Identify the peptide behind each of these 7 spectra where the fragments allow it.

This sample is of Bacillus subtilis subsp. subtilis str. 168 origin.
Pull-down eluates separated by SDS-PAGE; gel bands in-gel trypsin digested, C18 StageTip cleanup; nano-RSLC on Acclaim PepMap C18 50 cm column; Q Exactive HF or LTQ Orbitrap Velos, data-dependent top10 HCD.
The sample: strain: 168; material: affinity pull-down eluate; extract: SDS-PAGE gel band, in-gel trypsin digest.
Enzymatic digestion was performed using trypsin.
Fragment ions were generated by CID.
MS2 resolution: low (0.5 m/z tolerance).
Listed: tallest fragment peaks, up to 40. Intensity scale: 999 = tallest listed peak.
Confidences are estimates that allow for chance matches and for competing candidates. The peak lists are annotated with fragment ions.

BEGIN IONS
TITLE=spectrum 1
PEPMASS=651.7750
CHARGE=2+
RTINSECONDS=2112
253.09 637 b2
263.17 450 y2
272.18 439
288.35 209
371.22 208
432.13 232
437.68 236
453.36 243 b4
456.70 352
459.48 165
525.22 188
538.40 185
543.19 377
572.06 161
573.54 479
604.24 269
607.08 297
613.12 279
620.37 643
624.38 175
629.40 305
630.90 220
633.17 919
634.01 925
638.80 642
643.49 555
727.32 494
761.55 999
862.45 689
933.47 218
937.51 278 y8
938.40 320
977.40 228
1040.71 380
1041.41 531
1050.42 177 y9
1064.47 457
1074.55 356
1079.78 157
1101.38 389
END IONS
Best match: HDLSSTDM[Oxidation]HPF
Confidence: 55%
Runners-up: anything else, 45%

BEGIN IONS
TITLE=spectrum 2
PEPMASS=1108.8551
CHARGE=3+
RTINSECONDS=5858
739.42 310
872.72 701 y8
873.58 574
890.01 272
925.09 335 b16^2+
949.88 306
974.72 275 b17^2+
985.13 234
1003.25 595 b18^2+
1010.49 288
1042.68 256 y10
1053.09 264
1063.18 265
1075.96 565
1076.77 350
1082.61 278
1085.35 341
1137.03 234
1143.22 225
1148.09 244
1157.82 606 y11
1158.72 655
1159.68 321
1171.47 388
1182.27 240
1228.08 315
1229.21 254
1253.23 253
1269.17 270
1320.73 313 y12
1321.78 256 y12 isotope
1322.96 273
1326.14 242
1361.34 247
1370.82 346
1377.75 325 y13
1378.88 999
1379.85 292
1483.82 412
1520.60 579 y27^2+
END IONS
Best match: VADKFNFSNEEDM[Oxidation]YAAVGYN[Deamidated]GITALQVANR
Confidence: 85%
Runners-up: anything else, 15%
Intensity explained: 29% | Source protein: GTP pyrophosphokinase (relA, O54408) | Residues: 520-549

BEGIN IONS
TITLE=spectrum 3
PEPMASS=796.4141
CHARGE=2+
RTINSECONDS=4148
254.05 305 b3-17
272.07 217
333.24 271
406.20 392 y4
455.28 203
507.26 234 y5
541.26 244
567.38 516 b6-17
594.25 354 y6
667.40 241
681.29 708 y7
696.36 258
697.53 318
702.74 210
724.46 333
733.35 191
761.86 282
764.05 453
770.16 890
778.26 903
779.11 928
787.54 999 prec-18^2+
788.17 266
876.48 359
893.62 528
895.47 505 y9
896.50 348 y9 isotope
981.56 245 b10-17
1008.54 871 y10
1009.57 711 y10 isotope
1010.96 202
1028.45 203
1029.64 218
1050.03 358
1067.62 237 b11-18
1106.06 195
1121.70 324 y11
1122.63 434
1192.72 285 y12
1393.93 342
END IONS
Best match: QAAEAILTLSSTSN[Deamidated]GK
Confidence: 90%
Runners-up: nothing close
Intensity explained: 44% | Source protein: Nitrate reductase alpha chain (narG, P42175) | Residues: 945-960

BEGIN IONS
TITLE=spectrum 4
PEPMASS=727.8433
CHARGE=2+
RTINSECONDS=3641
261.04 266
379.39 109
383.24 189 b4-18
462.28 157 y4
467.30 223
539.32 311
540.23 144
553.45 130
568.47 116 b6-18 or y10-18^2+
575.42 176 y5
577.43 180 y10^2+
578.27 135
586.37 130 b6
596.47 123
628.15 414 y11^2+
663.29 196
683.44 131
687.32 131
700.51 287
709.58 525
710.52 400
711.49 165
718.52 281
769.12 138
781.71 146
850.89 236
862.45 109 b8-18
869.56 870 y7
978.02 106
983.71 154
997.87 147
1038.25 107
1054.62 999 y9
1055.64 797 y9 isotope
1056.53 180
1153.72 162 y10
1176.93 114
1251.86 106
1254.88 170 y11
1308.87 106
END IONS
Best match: EATVGQFM[Oxidation]IEADK
Confidence: 99%
Runners-up: nothing close
Intensity explained: 47% | Source protein: Cyclic di-AMP receptor B (darB, O31698) | Residues: 11-23

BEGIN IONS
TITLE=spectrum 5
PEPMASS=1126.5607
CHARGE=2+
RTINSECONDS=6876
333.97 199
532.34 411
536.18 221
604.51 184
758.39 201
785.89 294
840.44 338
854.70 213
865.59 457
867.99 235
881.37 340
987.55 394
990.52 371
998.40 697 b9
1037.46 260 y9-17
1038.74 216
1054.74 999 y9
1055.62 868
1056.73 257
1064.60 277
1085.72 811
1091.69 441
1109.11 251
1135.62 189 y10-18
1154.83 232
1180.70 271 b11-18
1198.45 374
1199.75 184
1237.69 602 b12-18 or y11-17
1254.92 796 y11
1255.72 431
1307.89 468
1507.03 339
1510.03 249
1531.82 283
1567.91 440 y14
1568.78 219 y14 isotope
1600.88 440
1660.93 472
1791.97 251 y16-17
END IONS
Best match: LQSDQLLEATVGQFM[Oxidation]IEADK
Confidence: 80%
Runners-up: anything else, 20%

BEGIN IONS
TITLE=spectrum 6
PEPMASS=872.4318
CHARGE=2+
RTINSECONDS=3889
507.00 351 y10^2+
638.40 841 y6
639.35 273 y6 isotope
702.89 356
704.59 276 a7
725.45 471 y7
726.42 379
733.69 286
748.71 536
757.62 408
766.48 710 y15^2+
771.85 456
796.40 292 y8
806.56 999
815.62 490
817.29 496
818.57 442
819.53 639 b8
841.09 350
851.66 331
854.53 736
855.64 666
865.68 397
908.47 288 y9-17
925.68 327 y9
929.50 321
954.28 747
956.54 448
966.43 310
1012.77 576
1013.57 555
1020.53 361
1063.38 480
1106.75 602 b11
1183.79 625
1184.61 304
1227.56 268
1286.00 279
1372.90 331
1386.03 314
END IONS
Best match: LVEGYGLSEASPVTHAN
Confidence: 99%
Runners-up: nothing close
Intensity explained: 28% | Source protein: Long-chain-fatty-acid--CoA ligase (lcfA, P94547) | Residues: 351-367

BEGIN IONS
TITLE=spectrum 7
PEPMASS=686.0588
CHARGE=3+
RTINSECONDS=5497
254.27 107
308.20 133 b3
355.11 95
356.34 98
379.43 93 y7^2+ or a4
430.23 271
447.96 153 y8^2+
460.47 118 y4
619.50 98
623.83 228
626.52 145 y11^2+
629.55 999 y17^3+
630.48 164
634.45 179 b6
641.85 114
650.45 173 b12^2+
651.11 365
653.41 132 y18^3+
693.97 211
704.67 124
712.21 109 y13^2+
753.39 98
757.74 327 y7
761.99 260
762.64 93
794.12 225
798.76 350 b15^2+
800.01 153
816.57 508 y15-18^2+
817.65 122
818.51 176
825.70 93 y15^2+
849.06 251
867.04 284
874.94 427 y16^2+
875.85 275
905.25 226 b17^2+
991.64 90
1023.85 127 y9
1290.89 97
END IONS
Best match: VAHVQVGNN[Deamidated]LEHALLVLTK
Confidence: 55%
Runners-up: VAHVQVGN[Deamidated]NLEHALLVLTK, 35%
The site of the modification is ambiguous.
Source protein: Cyclic di-AMP receptor B (darB, O31698) | Residues: 24-42